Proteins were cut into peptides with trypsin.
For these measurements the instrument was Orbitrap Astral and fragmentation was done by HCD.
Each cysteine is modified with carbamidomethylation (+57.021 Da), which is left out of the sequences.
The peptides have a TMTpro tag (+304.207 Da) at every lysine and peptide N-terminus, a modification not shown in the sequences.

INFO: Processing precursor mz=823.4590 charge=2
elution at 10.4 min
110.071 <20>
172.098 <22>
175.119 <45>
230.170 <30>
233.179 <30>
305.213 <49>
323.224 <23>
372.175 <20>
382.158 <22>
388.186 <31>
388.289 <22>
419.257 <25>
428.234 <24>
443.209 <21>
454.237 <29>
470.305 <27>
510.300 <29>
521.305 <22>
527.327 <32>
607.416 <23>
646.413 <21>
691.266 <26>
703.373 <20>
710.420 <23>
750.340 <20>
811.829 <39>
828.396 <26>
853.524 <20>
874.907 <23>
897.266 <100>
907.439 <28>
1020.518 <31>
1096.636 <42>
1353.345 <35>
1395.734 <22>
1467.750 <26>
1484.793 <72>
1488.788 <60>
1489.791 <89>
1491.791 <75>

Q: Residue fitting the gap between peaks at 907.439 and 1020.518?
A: Difference 113.079, in line with leucine or isoleucine (L/I) (residue mass 113.084).

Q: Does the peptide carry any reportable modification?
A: No modifications to list.

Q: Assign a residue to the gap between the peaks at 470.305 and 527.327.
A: Peak-to-peak difference 57.022; matches glycine (G), residue mass 57.021.

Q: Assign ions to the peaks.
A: 175.119 is y1 | 470.305 is y4 | 527.327 is y5 | 853.524 is y8 | 1096.636 is y10 | 419.257 is b1 | 907.439 is b5 | 1020.518 is b6 | 510.300 is y5-NH3 | 305.213 is tag ion

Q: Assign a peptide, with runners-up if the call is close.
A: NMGWNLVGPVVR (very strong, 99%)

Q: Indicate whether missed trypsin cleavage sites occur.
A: The peptide contains none.